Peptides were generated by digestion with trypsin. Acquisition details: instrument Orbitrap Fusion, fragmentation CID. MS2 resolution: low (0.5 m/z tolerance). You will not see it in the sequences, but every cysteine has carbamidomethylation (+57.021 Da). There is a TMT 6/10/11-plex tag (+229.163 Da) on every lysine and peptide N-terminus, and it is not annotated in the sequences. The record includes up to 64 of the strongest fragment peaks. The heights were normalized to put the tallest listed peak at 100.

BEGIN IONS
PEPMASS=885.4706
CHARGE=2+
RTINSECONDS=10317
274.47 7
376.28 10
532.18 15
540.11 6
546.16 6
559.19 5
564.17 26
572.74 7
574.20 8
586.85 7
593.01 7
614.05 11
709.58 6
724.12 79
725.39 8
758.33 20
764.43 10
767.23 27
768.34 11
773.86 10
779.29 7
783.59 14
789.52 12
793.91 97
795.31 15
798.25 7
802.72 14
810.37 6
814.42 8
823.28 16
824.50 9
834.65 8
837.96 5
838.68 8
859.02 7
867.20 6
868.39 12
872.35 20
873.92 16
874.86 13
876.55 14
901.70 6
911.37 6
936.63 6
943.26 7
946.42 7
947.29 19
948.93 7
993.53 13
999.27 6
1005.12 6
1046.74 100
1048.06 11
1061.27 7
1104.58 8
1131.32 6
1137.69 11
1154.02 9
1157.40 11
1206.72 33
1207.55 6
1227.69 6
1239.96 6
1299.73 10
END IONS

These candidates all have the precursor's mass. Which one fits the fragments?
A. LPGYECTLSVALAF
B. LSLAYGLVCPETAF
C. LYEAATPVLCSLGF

Answer: B
Number of matched b and y ions: 1 for A, 11 for B and 2 for C.

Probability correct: 99%
Identified fragments:
| m/z | ion |
|---|---|
| 546.16 | y5-H2O+ |
| 564.17 | y5+ |
| 724.12 | y6+ |
| 823.28 | y7+ |
| 834.65 | b6+ |
| 876.55 | parent-H2O++ |
| 947.29 | b7+ |
| 993.53 | y9+ |
| 1046.74 | b8+ |
| 1206.72 | b9+ |
| 1207.55 | b9+ M+1 |
| 1227.69 | y11+ |